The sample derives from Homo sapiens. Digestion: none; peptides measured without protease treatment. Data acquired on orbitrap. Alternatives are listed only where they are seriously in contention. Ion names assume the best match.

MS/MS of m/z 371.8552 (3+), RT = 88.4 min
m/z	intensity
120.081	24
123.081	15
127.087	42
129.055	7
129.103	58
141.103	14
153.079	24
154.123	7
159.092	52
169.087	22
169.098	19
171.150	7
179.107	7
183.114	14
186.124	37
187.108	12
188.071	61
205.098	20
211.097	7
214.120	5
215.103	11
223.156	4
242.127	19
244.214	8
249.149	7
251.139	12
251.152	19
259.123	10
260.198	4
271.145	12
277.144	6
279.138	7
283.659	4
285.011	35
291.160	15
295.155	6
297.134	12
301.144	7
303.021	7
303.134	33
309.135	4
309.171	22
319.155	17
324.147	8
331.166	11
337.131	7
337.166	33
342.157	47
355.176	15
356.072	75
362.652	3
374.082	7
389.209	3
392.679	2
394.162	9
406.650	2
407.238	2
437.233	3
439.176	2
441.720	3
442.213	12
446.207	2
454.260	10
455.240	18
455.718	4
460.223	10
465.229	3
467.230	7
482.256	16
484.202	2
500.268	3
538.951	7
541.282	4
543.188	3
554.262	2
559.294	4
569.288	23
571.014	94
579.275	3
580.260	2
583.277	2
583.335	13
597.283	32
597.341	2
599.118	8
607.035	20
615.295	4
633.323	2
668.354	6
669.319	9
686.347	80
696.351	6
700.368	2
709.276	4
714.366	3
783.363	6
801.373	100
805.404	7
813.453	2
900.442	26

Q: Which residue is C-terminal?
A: It is tryptophan (W).

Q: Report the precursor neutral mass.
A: Neutral mass = 3 × (m/z − 1.00728) = 1112.544 Da.

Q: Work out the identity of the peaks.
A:
ion	m/z
y6	801.373
y5	686.347
immonium W	159.092
y2	342.157
a2	186.124
y7	900.442
y1	205.098
y3	455.240
internal CKLH	482.256
y4	583.335
y7-NH3++	442.213
internal DCKL	460.223
y5-NH3	669.319
y2-H2O	324.147
y6-H2O	783.363
b2	214.120
y4-NH3++	283.659
y7-H2O++	441.720
y3-H2O	437.233
y6-NH3++	392.679
internal VDCK	446.207

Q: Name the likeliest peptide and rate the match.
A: NVVDCKLHW, 99%

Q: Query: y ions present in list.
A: y1, y2, y3, y4, y5, y6 and y7.

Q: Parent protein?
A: Eukaryotic translation initiation factor 3 subunit B (EIF3B, P55884), residues 511 to 519.

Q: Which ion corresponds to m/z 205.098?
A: m/z 205.098 represents y1, namely the last residue (W), charge 1+.

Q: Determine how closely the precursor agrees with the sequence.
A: Theoretical m/z = 371.8552, thus error = +0.1 ppm.